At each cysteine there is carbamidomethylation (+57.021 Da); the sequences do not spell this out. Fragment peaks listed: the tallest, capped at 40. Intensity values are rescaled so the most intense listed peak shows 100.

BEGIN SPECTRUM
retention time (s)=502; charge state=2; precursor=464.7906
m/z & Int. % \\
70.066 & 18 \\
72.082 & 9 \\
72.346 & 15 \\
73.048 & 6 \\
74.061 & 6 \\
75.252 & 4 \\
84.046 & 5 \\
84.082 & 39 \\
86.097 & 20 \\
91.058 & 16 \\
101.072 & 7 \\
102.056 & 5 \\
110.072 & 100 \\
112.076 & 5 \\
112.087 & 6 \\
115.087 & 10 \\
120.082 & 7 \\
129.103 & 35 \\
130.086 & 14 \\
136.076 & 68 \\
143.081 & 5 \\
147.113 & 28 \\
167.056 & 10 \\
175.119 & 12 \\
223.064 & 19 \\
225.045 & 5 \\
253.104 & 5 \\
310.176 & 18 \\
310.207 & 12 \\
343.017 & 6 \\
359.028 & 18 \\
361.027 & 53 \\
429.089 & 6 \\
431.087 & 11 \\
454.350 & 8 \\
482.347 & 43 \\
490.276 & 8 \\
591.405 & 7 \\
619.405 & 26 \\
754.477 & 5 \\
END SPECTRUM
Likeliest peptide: RVILHYK
Chance of being right: 90%
Modified residues: none
Molecular formula: C44H73N13O9
Precursor error: +1.3 ppm
Matched intensity: 61%
Backbone bonds with an ion: 3 of 6
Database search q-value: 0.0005
Protein: 6-phosphogluconate dehydrogenase (NITMOv2_4818, A0A0K2GJS0)
Species: Nitrospira moscoviensis
Residues whose order the peaks leave open: R1-L4
Peak assignments:
mz,ion
72.082,Imm-V
84.082,Imm-K-NH3
86.097,Imm-L/I
110.072,Imm-H
112.087,Imm-R-NH3
129.103,y(1)-H2O
130.086,y(1)-NH3
136.076,Imm-Y
147.113,y(1)
310.176,y(2)
310.207,b(5)(2+)
454.350,a(4)
482.347,b(4)
619.405,b(5)

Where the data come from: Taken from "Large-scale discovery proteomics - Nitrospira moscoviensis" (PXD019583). Sampled organism(s): Nitrospira moscoviensis. Sample details: strain: M-1; genome: NZ_CP011801.1; material: cells; medium: NOB mineral salts medium with nitrite; setting: membrane bioreactor, steady state; extract: membrane protein fraction (DDM solubilised). Cleaved with trypsin. Acquisition instrument: Q Exactive.